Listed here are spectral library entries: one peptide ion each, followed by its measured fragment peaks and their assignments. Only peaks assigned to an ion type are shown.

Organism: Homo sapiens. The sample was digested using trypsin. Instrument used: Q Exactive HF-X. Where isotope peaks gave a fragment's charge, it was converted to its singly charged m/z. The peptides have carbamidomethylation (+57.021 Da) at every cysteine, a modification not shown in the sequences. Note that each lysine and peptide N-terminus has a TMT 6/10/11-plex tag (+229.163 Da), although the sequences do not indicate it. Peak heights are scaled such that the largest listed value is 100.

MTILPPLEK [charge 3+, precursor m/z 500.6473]
102.05; 7 <immonium E>
183.15; 20 <int(LP-CO)>
211.14; 9 <int(LP)>
230.17; 66 <tag ion>
361.21; 17 <b1>
376.28; 46 <y1>
434.26; 6 <a2>
462.26; 72 <b2>
487.31; 8 <y2-H2O>
505.32; 58 <y2>
547.35; 21 <a3>
557.33; 10 <b3-H2O>
575.34; 100 <b3>
618.40; 38 <y3>
660.43; 9 <a4>
688.43; 63 <b4>
715.45; 92 <y4>
812.51; 49 <y5>
Match probability: 0.99

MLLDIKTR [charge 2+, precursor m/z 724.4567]
175.12; 7 <y1>
230.17; 51 <tag ion>
333.22; 4 <a1>
361.21; 8 <b1>
474.29; 6 <b2>
587.38; 3 <b3>
702.41; 10 <b4>
746.51; 23 <y4>
861.54; 3 <y5>
974.62; 4 <y6>
1087.70; 6 <y7>
1447.91; 100 <parent>
Match probability: 0.99

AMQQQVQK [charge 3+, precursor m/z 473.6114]
101.07; 26 <immonium Q>
230.17; 100 <tag ion>
273.21; 7 <a1>
301.21; 28 <b1>
376.28; 74 <y1>
404.25; 7 <a2>
432.25; 57 <b2>
487.31; 23 <y2-NH3>
504.33; 58 <y2>
532.31; 8 <a3>
560.31; 48 <b3>
603.40; 21 <y3>
688.36; 15 <b4>
Match probability: 0.99

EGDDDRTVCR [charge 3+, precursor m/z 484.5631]
112.09; 10 <immonium R-NH3>
133.04; 6 <immonium C(cam)>
158.09; 7 <y1-NH3>
175.12; 26 <y1>
230.17; 8 <tag ion>
318.12; 11 <y2-NH3>
331.22; 4 <a1>
335.15; 13 <y2>
359.21; 7 <b1>
416.23; 4 <b2>
434.22; 13 <y3>
531.26; 27 <b3>
535.27; 26 <y4>
646.29; 47 <b4>
674.34; 11 <y5-NH3>
691.37; 45 <y5>
761.32; 9 <b5>
789.37; 7 <y6-NH3>
806.39; 100 <y6>
917.42; 8 <b6>
921.42; 20 <y7>
990.47; 6 <a7>
1018.47; 8 <b7>
1076.44; 4 <y9-NH3>
1089.54; 9 <a8>
1093.47; 11 <y9>
1117.54; 5 <b8>
1451.68; 49 <parent>
Match probability: 0.99

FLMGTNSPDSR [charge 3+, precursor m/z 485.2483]
104.05; 35 <immonium M>
120.08; 27 <immonium F>
158.09; 11 <y1-NH3>
175.12; 25 <y1>
230.17; 97 <tag ion>
237.62; 18 <y4++>
262.15; 100 <y2>
349.24; 12 <a1>
377.18; 17 <y3>
377.24; 55 <b1>
462.33; 12 <a2>
474.23; 27 <y4>
490.32; 86 <b2>
621.36; 34 <b3>
678.39; 24 <b4>
Match probability: 0.99